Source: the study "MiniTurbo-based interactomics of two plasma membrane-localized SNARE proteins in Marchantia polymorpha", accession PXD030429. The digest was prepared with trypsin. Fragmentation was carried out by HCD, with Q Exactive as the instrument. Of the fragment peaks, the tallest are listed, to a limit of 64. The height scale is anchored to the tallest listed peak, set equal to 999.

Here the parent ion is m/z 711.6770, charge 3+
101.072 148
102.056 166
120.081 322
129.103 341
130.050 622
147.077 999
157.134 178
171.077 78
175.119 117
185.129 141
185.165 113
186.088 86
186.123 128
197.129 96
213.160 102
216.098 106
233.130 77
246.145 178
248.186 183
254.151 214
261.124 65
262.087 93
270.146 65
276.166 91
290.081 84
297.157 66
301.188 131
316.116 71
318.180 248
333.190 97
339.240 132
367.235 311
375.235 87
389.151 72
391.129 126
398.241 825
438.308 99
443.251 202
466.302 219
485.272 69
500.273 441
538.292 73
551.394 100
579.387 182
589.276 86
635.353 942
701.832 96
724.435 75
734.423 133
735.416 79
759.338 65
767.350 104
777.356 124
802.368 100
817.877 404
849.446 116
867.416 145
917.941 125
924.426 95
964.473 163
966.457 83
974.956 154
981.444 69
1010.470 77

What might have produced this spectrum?
1) LANTVTMSELRDPQEDSAR	high, 99%

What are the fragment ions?
Imm-Q 101.072, Imm-E 102.056, a2 157.134, y1 175.119, b2 185.129, y4-NH3²⁺ 216.098, y3 333.190, y12²⁺ 701.832, y13²⁺ 767.350, y7 802.368, y14²⁺ 817.877, y15²⁺ 867.416, y16²⁺ 917.941, y17-NH3²⁺ 966.457, y17²⁺ 974.956, y18²⁺ 1010.470

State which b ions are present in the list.
b2.